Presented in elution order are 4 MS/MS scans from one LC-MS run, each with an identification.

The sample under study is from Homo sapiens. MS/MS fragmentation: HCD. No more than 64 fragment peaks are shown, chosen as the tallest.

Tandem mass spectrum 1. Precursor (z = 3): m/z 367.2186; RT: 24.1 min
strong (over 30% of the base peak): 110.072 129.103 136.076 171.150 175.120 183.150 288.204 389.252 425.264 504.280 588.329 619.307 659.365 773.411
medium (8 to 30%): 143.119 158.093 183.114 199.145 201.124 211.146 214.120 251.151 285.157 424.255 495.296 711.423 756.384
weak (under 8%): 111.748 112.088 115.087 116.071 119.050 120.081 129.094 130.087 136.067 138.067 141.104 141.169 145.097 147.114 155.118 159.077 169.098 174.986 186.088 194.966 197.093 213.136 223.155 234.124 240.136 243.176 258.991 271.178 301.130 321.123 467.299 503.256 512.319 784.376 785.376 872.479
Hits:
  KVVNAYHLR, probability 99%
Mods: none
Mass error: +3.8 ppm
Intensity explained: 66%
Fragment matches: 110.072 -> immonium H; 112.088 -> immonium R-NH3; 136.076 -> immonium Y; 155.118 -> b3-H2O++; 158.093 -> y1-NH3; 171.150 -> internal VV-CO; 175.120 -> y1; 186.088 -> internal NA; 199.145 -> internal VV; 211.146 -> b2-NH3; 213.136 -> y3++; 214.120 -> internal VN; 223.155 -> internal HL-CO; 251.151 -> internal HL; 271.178 -> y2-NH3; 285.157 -> internal VNA; 288.204 -> y2; 301.130 -> internal YH; 424.255 -> b4-NH3; 425.264 -> y3; 495.296 -> b5-NH3; 512.319 -> b5; 588.329 -> y4; 659.365 -> y5; 756.384 -> y6-NH3; 773.411 -> y6; 872.479 -> y7

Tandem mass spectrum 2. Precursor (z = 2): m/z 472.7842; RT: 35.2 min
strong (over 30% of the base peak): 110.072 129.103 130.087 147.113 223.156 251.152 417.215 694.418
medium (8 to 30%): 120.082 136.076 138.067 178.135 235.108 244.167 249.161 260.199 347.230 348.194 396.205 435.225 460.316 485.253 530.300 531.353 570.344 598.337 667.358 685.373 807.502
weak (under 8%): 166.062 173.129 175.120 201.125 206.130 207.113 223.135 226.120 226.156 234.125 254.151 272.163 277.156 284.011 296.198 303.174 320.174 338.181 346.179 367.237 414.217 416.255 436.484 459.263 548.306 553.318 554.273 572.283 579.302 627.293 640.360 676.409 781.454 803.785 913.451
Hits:
  HLYALSIK, probability 99%
Mods: none
Mass error: +5.0 ppm
Intensity explained: 79%
Fragment matches: 110.072 -> immonium H; 129.103 -> y1-H2O; 130.087 -> y1-NH3; 136.076 -> immonium Y; 147.113 -> y1; 173.129 -> internal LS-CO; 201.125 -> internal LS; 207.113 -> internal YA-CO; 223.156 -> a2; 234.125 -> b4-H2O++; 235.108 -> internal YA; 249.161 -> internal LY-CO; 251.152 -> b2; 254.151 -> internal ALS-H2O; 260.199 -> y2; 272.163 -> internal ALS; 277.156 -> internal LY; 347.230 -> y3; 348.194 -> internal LYA; 396.205 -> b3-H2O; 414.217 -> b3; 435.225 -> internal YALS; 460.316 -> y4; 485.253 -> b4; 531.353 -> y5; 570.344 -> a5; 598.337 -> b5; 667.358 -> b6-H2O; 676.409 -> y6-H2O; 685.373 -> b6; 694.418 -> y6; 807.502 -> y7

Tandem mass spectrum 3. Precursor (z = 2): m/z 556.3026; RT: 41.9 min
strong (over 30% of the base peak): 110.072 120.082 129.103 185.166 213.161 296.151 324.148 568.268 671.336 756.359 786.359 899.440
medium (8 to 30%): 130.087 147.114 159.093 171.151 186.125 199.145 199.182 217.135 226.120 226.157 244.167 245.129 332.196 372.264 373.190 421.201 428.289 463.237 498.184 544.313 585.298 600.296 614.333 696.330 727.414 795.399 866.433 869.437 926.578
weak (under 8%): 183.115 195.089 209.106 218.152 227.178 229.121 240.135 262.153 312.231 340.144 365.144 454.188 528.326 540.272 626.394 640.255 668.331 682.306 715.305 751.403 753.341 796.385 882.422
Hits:
  VLLDAHMNAK, probability 99%
Mods: none
Mass error: +4.6 ppm
Intensity explained: 40%
Fragment matches: 110.072 -> immonium H; 129.103 -> y1-H2O; 130.087 -> y1-NH3; 147.114 -> y1; 185.166 -> a2; 213.161 -> b2; 218.152 -> y2; 332.196 -> y3; 340.144 -> internal AHM; 454.188 -> internal AHMN; 463.237 -> y4; 600.296 -> y5; 671.336 -> y6; 786.359 -> y7; 882.422 -> y8-NH3; 899.440 -> y8

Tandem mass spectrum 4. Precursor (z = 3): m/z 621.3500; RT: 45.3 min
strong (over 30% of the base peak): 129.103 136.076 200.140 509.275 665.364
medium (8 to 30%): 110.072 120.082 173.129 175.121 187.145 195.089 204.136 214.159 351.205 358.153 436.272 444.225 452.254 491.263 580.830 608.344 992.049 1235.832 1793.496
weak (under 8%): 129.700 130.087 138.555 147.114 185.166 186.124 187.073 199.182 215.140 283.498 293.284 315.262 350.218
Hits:
  KIGHYVLGDTLGVGTFGK, probability 90%
Mods: none
Mass error: +9.9 ppm
Intensity explained: 68%
Fragment matches: 110.072 -> immonium H; 120.082 -> immonium F; 129.103 -> y1-H2O; 130.087 -> y1-NH3; 136.076 -> immonium Y; 147.114 -> y1; 186.124 -> y2-H2O; 187.145 -> internal TL-CO; 195.089 -> internal GH; 204.136 -> y2; 215.140 -> internal TL; 351.205 -> y3; 358.153 -> internal GHY; 436.272 -> b4; 452.254 -> y4; 491.263 -> y5-H2O; 509.275 -> y5; 608.344 -> y6; 665.364 -> y7